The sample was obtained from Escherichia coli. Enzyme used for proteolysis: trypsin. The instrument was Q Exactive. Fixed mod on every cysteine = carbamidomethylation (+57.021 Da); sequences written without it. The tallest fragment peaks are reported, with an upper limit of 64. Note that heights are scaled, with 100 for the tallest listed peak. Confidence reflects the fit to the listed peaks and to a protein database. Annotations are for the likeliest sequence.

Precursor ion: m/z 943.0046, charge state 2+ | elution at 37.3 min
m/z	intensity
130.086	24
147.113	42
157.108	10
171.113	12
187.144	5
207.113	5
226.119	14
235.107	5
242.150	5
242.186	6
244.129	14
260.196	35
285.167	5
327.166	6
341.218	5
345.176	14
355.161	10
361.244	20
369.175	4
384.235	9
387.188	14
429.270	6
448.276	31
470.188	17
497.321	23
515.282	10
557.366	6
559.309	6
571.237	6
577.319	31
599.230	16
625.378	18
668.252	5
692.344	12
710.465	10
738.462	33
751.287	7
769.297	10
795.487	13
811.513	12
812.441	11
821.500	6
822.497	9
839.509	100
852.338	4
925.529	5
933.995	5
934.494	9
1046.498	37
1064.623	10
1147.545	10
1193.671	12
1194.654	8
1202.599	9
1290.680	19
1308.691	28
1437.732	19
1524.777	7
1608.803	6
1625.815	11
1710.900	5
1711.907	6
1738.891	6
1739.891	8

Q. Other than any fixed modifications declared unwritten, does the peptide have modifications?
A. No, nothing to report.

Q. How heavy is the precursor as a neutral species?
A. Multiplying (m/z − 1.00728) by 2 gives a neutral mass of 1883.995 Da.

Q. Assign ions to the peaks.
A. y1 +K = 147.113; y2 +L = 260.196; y3 +T = 361.244; y4 +S = 448.276; y5 +E = 577.319; y6 +D = 692.344; y9 +PQE = 1046.498; y10 +T = 1147.545; b2 +RQ = 285.167; b3 +V = 384.235; b4 +I = 497.321; b5 +Q = 625.378; b6 +L = 738.462; b7 +T = 839.509; b9 +PQ = 1064.623; b10 +E = 1193.671; b11 +D = 1308.691; b12 +E = 1437.732; b13 +S = 1524.777; b14 +T = 1625.815; b15 +L = 1738.891; y1-NH3 = 130.086; y2-H2O = 242.186; y5-H2O = 559.309; y15-H2O = 1710.900; b7-H2O = 821.500; b11-H2O = 1290.680; a6 = 710.465; a7 = 811.513; precursor-H2O^2+ = 933.995; precursor-NH3^2+ = 934.494; internal-PQ = 226.119; internal-IQ = 242.150; internal-TPQ = 327.166; internal-QVI = 341.218; internal-PQE = 355.161; internal-PQED = 470.188; internal-PQEDE = 599.230; y15-H2O M+1 = 1711.907; b15 M+1 = 1739.891

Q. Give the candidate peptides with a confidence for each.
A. RQVIQLTPQEDESTLK
Posterior probability: 99%

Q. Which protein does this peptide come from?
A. Ecotin (eco, Q8XE46), residues 42 to 57.

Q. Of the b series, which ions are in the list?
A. b2, b3, b4, b5, b6, b7, b9, b10, b11, b12, b13, b14 and b15.